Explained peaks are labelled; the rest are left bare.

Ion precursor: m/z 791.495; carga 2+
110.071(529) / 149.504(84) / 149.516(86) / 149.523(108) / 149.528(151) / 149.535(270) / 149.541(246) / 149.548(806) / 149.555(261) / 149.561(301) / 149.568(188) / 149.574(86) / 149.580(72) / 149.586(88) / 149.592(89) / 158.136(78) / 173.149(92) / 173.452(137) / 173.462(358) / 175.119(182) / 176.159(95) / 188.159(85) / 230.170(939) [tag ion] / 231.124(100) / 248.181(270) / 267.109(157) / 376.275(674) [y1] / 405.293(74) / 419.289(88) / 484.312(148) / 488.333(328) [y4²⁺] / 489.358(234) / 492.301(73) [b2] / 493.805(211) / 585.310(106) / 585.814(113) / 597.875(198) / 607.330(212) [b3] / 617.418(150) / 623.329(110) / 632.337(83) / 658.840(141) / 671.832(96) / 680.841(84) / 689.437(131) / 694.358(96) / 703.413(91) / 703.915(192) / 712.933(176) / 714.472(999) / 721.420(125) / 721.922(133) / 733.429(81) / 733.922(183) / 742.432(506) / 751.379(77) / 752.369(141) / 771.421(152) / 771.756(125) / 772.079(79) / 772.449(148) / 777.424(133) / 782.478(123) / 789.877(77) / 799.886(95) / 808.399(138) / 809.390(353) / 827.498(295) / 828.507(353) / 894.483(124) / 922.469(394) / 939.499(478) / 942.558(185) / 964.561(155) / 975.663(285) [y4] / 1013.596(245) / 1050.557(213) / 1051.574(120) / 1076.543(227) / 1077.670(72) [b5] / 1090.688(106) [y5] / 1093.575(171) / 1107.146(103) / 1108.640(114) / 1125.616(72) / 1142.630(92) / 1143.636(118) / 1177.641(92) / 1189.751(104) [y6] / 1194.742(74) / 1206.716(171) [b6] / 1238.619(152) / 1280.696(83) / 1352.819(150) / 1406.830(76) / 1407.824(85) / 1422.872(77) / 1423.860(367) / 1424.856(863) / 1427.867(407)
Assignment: [+229.1629]-YVDK[+229.1629]LEK[+229.1629], 90%
Modifications: a TMT 6/10/11-plex tag on the N-terminus, a TMT 6/10/11-plex tag on K4 and a TMT 6/10/11-plex tag on K7
Formula: C65[13C]12H127N12[15N]3O19
Explained intensity: 15%
Bonds covered: 5 of 6
Organism: Homo sapiens
Residues whose order the peaks leave open: K4-L5

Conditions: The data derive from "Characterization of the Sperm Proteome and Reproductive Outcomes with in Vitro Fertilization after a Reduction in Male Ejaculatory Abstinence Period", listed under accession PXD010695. Biological source: Homo sapiens. Sample conditions: material: sperm from semen; clinical group: normal. Peptides were generated by digestion with trypsin. Note that the data were acquired on Orbitrap Fusion with HCD fragmentation.